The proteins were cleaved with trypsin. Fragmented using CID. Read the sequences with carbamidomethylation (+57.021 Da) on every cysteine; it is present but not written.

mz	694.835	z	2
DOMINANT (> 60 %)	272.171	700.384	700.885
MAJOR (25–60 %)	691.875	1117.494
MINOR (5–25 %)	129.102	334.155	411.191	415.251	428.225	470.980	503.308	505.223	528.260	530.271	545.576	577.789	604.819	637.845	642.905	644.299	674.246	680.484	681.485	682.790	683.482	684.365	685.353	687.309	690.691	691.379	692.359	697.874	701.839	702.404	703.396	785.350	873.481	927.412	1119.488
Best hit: WFKPADEQDPR
Certainty: 0.75
Annotation: 272.171 y2, 334.155 b2, 528.260 y9^2, 644.299 y5, 927.412 y8, 1117.494 b9